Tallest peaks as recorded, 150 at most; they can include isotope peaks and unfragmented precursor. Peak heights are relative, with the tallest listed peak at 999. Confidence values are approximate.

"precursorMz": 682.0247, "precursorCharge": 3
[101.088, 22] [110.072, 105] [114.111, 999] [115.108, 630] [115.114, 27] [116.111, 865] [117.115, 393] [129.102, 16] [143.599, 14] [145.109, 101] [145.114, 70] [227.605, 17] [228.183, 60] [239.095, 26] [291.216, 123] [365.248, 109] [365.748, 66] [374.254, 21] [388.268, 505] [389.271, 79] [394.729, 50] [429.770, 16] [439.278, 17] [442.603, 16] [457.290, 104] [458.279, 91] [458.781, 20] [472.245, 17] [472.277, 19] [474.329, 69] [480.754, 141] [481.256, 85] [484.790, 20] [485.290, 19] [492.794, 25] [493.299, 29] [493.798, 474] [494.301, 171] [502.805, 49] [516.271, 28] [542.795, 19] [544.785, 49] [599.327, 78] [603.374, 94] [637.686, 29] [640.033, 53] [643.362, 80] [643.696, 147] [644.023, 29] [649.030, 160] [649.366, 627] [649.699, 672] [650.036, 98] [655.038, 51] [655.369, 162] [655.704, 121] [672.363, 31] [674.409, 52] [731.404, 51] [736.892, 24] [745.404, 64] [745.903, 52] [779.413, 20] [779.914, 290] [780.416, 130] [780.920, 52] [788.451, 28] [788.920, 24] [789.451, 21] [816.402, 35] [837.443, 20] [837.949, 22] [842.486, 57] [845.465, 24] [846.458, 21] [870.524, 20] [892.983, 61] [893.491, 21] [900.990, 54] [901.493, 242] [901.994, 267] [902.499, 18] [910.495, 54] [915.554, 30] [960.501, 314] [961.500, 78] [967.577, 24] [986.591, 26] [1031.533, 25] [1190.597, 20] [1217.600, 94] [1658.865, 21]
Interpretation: [iTRAQ4plex]-GK[iTRAQ4plex]EANGDAGEK[iTRAQ4plex]S[Phospho]PK[iTRAQ4plex] (high, 99%)
Mods: an iTRAQ 4-plex tag on the N-terminus, an iTRAQ 4-plex tag on K2, an iTRAQ 4-plex tag on K11, phosphorylation on S12 and an iTRAQ 4-plex tag on K14 | Molecular formula: C72[13C]12H143N22[15N]4O30P | Cleavages seen: 12 of 13 | From protein: Nucleolar RNA helicase 2 (Ddx21, Q9JIK5) | Taxon: Mus musculus | Measured neutral mass: 2043.052 Da
Annotated peaks:
* 114.111 = reporter
* 115.108 = reporter
* 115.114 = reporter
* 116.111 = reporter
* 117.115 = reporter
* 145.109 = whole tag
* 291.216 = y1
* 365.248 = y4-H3PO4²⁺
* 365.748 = y4-H3PO4²⁺+i
* 388.268 = y2
* 389.271 = y2+i
* 394.729 = b5²⁺
* 429.770 = y5-H3PO4²⁺
* 457.290 = y3-H3PO4
* 458.279 = y6-H3PO4²⁺
* 458.781 = y6-H3PO4²⁺+i
* 472.245 = b7-NH3²⁺
* 474.329 = b2
* 480.754 = b7²⁺
* 481.256 = b7²⁺+i
* 493.798 = y7-H3PO4²⁺
* 494.301 = y7-H3PO4²⁺+i
* 516.271 = b8²⁺
* 544.785 = b9²⁺
* 603.374 = b3
* 649.366 = precursor-H3PO4³⁺
* 649.699 = precursor-H3PO4³⁺+i
* 650.036 = precursor-H3PO4³⁺+2i
* 672.363 = y11-H3PO4²⁺
* 674.409 = b4
* 736.892 = b11-NH3²⁺
* 745.404 = b11²⁺
* 745.903 = b11²⁺+i
* 779.914 = b12-H3PO4²⁺
* 780.416 = b12-H3PO4²⁺+i
* 780.920 = b12-H3PO4²⁺+2i
* 788.451 = b5
* 789.451 = b5+i
* 845.465 = b6
* 915.554 = y6-H3PO4
* 960.501 = b7
* 961.500 = b7+i
* 986.591 = y7-H3PO4
* 1031.533 = b8
* 1217.600 = b10

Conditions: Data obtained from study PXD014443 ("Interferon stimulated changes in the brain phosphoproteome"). Taxonomy: Mus musculus. The sample: material: primary astrocytes; extract: singly phosphorylated peptides; fraction: 2. Proteolysis: trypsin. The measurements were made on Q Exactive.